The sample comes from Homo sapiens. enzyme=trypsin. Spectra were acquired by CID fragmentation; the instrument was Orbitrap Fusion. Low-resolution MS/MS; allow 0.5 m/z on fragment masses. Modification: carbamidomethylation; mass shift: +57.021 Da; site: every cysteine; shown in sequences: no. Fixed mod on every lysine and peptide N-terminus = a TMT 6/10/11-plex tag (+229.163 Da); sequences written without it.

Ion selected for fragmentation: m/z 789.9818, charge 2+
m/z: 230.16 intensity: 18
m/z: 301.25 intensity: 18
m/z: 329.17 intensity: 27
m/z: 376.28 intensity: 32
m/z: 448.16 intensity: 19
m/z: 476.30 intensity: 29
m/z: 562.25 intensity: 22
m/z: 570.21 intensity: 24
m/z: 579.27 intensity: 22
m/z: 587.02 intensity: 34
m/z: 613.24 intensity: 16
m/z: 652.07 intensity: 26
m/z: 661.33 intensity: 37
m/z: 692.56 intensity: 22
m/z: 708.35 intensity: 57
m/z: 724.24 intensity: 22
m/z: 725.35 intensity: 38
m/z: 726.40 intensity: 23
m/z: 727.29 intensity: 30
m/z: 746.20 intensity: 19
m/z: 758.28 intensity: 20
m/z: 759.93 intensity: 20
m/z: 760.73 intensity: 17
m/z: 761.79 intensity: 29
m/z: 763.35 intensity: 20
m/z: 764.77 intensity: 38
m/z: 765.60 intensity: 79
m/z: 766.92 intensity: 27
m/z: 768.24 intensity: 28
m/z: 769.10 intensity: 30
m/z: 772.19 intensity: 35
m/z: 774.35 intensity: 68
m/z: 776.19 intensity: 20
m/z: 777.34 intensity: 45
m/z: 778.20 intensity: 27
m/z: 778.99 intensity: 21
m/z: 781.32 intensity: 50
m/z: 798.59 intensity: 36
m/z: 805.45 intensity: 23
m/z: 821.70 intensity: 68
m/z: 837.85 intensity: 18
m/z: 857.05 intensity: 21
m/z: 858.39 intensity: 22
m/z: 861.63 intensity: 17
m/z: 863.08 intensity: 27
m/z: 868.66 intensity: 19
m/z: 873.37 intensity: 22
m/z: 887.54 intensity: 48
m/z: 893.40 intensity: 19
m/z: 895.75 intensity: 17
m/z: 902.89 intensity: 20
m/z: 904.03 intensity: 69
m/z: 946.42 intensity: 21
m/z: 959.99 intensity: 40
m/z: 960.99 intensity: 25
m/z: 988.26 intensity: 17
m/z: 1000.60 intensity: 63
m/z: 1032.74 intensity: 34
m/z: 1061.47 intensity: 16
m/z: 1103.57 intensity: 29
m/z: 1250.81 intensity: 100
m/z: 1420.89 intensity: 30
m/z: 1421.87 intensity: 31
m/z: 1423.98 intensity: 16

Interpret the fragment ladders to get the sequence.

Neutral mass 1577.949 Da (precursor m/z 789.9818, 2+).

y ions, from the C-terminus, starting at water plus a proton (19.018):
y 579.27: +560.25 = an unresolved gap
y 805.45: +226.18 = tentatively E + P, or L/I + L/I, order unknown
y 1032.74: +227.29 = tentatively A + R, or L/I + N, or Q + V, order unknown
y 1103.57: +70.83 = A
y 1250.81: +147.24 = F
Gap from the last y ion to MH+: 328.15 = V with the terminal +229.16

The b ladder begins at 1.007 (a proton) and is read from the N-terminus:
b1 329.17: +328.16 = V with the terminal +229.16
b2 476.30: +147.13 = F
b4 661.33: +185.03 = tentatively A + N, or G + Q, order unknown
b5 774.35: +113.02 = L/I
b6 887.54: +113.19 = L/I
b7 1000.60: +113.06 = L/I
From the last b ion to the whole peptide (MH+ - H2O): 560.35 = an unresolved gap

From b 661.33, y 1032.74 and the neutral mass: 114.11 = N

Combined: VFANLLL[gap 560.25]. These steps give only the mass of each gap. Read L as L or I.

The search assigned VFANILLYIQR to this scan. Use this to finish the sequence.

Gap 560.25 -> YIQR (560.307)
Peptide mass: 1577.950 Da (calculated).

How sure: 0.99
Assigned peaks: a1 301.25, b1 329.17, a2 448.16, b2 476.30, y4-NH3 562.25, y4 579.27, b4 661.33, b5 774.35, prec-H2O^2 781.32, y6 805.45, b6 887.54, b7 1000.60, y8 1032.74, y9 1103.57, y10 1250.81